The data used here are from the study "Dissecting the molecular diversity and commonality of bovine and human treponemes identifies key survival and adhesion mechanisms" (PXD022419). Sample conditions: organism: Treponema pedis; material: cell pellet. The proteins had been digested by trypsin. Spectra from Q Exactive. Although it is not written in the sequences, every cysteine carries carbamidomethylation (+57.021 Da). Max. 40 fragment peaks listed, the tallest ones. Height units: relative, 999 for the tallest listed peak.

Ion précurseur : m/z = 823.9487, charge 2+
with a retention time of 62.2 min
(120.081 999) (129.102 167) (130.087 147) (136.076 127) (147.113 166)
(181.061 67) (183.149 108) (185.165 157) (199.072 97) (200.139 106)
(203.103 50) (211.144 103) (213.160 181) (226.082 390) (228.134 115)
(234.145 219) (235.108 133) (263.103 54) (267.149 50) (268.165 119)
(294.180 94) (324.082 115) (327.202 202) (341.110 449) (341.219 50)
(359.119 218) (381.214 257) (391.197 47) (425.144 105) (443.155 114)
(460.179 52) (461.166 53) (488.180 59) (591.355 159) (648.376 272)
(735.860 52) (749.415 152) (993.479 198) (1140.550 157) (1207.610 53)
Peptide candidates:
* VLNLYIQAWENGVK - 90%
Modified residues: none
Cleavages seen: 4 of 13
From protein: Ribonucleoside-diphosphate reductase (nrdA, S6A803)
Protein positions: 840-853
Assigned peaks: 327.202 b3, 213.160 b2, 129.102 y1-18, 147.113 y1, 185.165 a2, 130.087 y1-17, 136.076 imm. Y, 1207.610 y10
Probably co-isolated: ENDFFDETGPLFSK, 2+, precursor 823.37. Ions: 234.145 y2, 359.119 b3, 381.214 y3, 648.376 y6, 749.415 y7, 1140.550 y10